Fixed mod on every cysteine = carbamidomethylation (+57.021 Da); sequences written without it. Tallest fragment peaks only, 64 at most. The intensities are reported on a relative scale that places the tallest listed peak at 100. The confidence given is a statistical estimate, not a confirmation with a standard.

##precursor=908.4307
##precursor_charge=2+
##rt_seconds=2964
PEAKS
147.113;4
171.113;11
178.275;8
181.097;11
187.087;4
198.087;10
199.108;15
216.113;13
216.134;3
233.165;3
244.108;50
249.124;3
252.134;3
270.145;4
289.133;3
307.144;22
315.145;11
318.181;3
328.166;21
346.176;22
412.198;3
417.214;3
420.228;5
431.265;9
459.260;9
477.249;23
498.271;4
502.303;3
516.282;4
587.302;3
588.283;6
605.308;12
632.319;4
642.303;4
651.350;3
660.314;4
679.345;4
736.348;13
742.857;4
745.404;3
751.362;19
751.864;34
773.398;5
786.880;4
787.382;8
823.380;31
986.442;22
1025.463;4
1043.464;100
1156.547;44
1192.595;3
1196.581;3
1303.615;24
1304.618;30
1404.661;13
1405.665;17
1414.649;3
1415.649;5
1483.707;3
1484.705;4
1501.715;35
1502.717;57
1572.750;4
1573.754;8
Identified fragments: 147.113 = y1 +K; 307.144 = y2 +C; 420.228 = y3 +L; 477.249 = y4 +G; 605.308 = y5 +Q; 736.348 = y6 +M; 823.380 = y7 +S; 986.442 = y8 +Y; 1043.464 = y9 +G; 1156.547 = y10 +L; 1303.615 = y11 +F; 1404.661 = y12 +T; 1501.715 = y13 +P; 751.362 = y13^2+; 1572.750 = y14 +A; 786.880 = y14^2+; 244.108 = b2 +GW; 315.145 = b3 +A; 412.198 = b4 +P; 660.314 = b6 +TF; 773.398 = b7 +L; 289.133 = y2-H2O; 588.283 = y5-NH3; 1025.463 = y9-H2O; 1483.707 = y13-H2O; 642.303 = b6-H2O; 216.113 = a2; 632.319 = a6; 745.404 = a7; 171.113 = LG internal; 181.097 = PT-H2O internal; 199.108 = PT internal; 249.124 = TF internal; 252.134 = APT-H2O internal; 270.145 = APT internal; 318.181 = FLG internal; 328.166 = PTF-H2O internal; 346.176 = PTF internal; 417.214 = APTF internal; 459.260 = PTFL internal; 516.282 = PTFLG internal; 679.345 = PTFLGY internal; 787.382 = y14^2+ isotope; 1304.618 = y11 isotope; 1405.665 = y12 isotope; 1484.705 = y13-H2O isotope; 1502.717 = y13 isotope
Shortlist: {"GWAPTFLGYSMQGLCK": "very strong"}
Mods: only the fixed ones; Formula: C83H122N20O22S2; Explained intensity: 87%; Protein match: Solute carrier family 25 member 3 (SLC25A3, Q00325); Species: Homo sapiens; Residues the ladder does not order: G1-W2

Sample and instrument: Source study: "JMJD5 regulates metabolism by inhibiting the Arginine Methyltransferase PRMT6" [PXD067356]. The study's record names Homo sapiens and Mus musculus. Conditions of this sample: genotype: JMJD5 catalytically dead mutant. Peptides were produced with trypsin as the protease. The mass spectrometer used was Orbitrap Fusion Lumos, with HCD as the fragmentation method.